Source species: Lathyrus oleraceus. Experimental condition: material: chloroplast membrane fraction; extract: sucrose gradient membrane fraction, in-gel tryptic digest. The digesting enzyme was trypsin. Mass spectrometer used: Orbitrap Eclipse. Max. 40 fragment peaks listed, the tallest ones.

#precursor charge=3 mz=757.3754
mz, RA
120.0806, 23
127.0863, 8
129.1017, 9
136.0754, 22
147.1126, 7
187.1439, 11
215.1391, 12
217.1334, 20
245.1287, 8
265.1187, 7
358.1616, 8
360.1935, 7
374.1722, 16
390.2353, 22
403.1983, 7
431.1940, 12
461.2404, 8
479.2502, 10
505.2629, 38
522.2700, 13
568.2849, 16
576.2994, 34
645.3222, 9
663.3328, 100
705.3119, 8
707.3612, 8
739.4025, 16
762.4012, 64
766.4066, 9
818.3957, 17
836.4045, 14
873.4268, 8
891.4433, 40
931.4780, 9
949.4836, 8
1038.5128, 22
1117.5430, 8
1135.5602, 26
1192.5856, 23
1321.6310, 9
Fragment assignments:
* 147.1126 = y1 +K
* 390.2353 = y4 +GSV
* 505.2629 = y5 +D
* 576.2994 = y6 +A
* 663.3328 = y7 +S
* 762.4012 = y8 +V
* 891.4433 = y9 +E
* 1038.5128 = y10 +F
* 568.2849 = y11 2+ +P
* 1192.5856 = y12 +G
* 1321.6310 = y13 +E
* 215.1391 = b2 +LT
* 479.2502 = b4 +YT
* 707.3612 = b6 +LD
* 836.4045 = b7 +E
* 949.4836 = b8 +I
* 1135.5602 = b10 +EG
* 129.1017 = y1-H2O
* 645.3222 = y7-H2O
* 873.4268 = y9-H2O
* 360.1935 = b3-H2O
* 461.2404 = b4-H2O
* 818.3957 = b7-H2O
* 931.4780 = b8-H2O
* 1117.5430 = b10-H2O
* 187.1439 = a2
* 217.1334 = internal PF-CO
* 245.1287 = internal PF
* 265.1187 = internal TY
* 358.1616 = internal LDE
* 374.1722 = internal PFE
* 431.1940 = internal EGPF
* 120.0806 = immonium F
* 136.0754 = immonium Y
Putative IDs: {"LTYTLDEIEGPFEVSADGSVK": 0.99}
Modifications: none | Molecular formula: C101H156N22O37 | Calculated mass: 2269.1002 Da | Mass error: +1.8 ppm | Share of listed intensity explained: 91% | Bonds covered: 15 of 20 | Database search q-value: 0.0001 | Precursor neutral mass: 2269.104 Da